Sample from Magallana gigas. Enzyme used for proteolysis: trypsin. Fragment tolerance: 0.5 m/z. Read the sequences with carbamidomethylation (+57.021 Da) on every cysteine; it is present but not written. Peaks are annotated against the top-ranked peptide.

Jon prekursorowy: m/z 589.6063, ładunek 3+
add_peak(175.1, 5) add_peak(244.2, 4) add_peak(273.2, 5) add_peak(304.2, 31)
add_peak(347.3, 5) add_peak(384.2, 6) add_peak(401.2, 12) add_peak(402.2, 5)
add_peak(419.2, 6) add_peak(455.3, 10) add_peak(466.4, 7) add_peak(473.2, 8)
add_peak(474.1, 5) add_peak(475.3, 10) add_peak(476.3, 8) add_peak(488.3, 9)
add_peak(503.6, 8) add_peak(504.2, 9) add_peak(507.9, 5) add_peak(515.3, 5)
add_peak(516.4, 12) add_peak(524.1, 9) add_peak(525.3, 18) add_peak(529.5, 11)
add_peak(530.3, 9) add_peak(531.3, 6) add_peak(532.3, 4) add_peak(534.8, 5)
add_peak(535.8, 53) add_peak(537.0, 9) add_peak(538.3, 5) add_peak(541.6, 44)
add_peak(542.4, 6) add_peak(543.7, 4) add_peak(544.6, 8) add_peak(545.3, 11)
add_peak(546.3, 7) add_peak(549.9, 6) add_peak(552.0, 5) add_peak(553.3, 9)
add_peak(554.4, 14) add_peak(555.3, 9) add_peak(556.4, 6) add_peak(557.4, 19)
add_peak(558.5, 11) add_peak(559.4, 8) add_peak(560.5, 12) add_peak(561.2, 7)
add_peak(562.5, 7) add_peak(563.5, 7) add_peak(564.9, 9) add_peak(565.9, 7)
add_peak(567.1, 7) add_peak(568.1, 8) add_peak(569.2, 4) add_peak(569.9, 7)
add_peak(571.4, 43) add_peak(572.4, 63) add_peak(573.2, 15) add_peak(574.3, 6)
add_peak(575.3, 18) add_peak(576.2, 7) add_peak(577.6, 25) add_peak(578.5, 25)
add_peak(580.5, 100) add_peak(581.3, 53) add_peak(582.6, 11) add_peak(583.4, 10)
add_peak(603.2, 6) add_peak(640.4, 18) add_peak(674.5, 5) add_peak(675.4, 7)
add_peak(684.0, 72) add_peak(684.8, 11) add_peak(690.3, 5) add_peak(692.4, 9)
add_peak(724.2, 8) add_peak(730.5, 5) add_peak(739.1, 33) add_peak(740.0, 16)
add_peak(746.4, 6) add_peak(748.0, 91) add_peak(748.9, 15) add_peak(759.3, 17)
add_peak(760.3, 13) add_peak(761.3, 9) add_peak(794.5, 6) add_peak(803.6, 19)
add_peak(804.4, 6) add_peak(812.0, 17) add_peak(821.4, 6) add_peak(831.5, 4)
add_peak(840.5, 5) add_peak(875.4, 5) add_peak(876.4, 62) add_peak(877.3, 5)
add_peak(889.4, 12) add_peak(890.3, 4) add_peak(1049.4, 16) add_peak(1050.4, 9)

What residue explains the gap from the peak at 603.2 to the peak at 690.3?
The interval measures 87.1 and matches serine (S), residue mass 87.0.

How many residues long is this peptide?
Number of residues: 16.

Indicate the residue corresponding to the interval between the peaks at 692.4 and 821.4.
Observed difference: 129.0. Matching residue: glutamate (E). Residue mass: 129.0.

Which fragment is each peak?
347.3 -> y3 +VTK, 692.4 -> y6 +DTE, 821.4 -> y7 +E, 475.3 -> y8++ +K, 582.6 -> y10++ +SQ, 640.4 -> y11++ +D, 684.0 -> y12++ +S, 748.0 -> y13++ +Q, 812.0 -> y14++ +Q, 541.6 -> y14+++, 840.5 -> y15++ +G, 273.2 -> b3 +SGQ, 401.2 -> b4 +Q, 488.3 -> b5 +S, 603.2 -> b6 +D, 690.3 -> b7 +S, 538.3 -> b10++ +QKE, 575.3 -> a6

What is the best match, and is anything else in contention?
SGQQSDSQKEDTEVTK
Est. probability: 99%

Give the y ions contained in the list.
y3, y6, y7, y8, y10, y11, y12, y13, y14 and y15.